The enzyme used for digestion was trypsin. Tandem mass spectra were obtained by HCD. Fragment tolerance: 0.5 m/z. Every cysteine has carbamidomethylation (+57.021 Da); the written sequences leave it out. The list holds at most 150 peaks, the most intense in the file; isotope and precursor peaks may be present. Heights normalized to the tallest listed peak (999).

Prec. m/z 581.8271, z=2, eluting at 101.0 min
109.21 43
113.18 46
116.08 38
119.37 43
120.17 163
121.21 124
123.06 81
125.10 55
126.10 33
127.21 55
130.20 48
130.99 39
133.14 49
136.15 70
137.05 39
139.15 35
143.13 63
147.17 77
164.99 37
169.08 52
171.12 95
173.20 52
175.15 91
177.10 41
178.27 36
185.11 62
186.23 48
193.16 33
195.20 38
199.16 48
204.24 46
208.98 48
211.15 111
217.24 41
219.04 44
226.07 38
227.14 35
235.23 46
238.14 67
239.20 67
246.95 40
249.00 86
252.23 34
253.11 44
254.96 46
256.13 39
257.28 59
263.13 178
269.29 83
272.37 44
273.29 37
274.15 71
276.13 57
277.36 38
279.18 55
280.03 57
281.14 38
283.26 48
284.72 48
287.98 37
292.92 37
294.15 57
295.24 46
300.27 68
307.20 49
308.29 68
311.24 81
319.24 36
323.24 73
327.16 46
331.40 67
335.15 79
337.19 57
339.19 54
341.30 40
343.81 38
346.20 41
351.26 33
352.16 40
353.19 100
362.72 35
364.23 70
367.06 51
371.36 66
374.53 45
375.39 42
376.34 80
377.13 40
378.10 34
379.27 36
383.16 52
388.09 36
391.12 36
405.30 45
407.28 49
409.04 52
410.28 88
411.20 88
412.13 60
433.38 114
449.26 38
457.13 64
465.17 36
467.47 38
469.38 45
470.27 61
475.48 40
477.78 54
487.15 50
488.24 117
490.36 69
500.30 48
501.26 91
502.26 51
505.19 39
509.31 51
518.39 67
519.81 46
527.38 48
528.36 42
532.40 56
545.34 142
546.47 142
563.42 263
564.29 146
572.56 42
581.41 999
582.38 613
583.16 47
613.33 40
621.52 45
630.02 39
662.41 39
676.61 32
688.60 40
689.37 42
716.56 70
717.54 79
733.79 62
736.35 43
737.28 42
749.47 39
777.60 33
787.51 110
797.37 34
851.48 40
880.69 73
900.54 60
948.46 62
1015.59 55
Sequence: FDLAALVSAAGK [firm]
Modifications: none
Chemical formula: C53H87N13O16
Monoisotopic mass: 1161.6394 Da
Explained intensity: 11%
From protein: Formylmethanofuran dehydrogenase (DR_A0267, Q9RYP3)
Measured neutral mass: 1161.640 Da
Identified fragments:
y1+: 147.17
y2+: 204.24
a2+: 235.23
b2+: 263.13
y4+: 346.20
b3+: 376.34
y5+: 433.38
a5+: 490.36
b5-H2O+: 500.30
b5+: 518.39
y6+: 532.40
y8+: 716.56
y9+: 787.51
y10+: 900.54
y11+: 1015.59